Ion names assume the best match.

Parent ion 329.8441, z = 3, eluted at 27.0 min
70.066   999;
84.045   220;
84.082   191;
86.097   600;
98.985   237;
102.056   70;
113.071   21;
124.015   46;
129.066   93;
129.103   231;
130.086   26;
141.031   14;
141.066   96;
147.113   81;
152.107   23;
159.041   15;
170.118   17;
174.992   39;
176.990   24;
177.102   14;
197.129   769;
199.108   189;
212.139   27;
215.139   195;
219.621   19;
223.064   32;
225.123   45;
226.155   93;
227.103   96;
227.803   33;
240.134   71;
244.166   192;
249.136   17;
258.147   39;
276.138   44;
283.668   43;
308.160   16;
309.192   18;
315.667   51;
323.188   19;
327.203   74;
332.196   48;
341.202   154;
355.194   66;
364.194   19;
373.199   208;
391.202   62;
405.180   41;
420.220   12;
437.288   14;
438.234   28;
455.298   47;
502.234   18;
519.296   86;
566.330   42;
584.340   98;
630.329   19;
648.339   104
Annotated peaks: 147.113 y1 | 244.166 y2 | 391.202 y3 | 519.296 y4 | 648.339 y5 | 373.199 y6++ | 249.136 y6+++ | 129.103 y1-H2O | 130.086 y1-NH3 | 226.155 y2-H2O | 327.203 y3-CH4SO | 455.298 y4-CH4SO | 584.340 y5-CH4SO | 630.329 y5-H2O | 315.667 y5-H2O++ | 341.202 y6-CH4SO++ | 364.194 y6-H2O++ | 225.123 b2-H2O | 102.056 a1 | 215.139 a2 | 199.108 PE-CO internal | 227.103 PE internal | 240.134 EK-H2O internal | 258.147 EK internal | 276.138 KM(+15.99) internal | 405.180 EKM(+15.99) internal | 502.234 PEKM(+15.99) internal | 70.066 immonium P | 84.045 immonium E-H2O | 84.082 immonium K-NH3 | 86.097 immonium L/I
Top candidate: ELPEKM(+15.99)PK (0.99)
Modified residues: oxidation on M6
Monoisotopic mass: 986.5107 Da
Error: -0.2 ppm
Explained intensity: 71%
Cleavages seen: 6 of 7
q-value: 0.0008
Protein match: Decorin (DCN, P07585)
Taxon: Homo sapiens
Neutral mass: 986.510 Da
Order not fixed by the main ion series: E1-L2

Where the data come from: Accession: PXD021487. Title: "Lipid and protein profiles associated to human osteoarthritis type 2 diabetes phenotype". Organism(s): Homo sapiens. Digestion enzyme: trypsin. These are HCD spectra acquired on Q Exactive.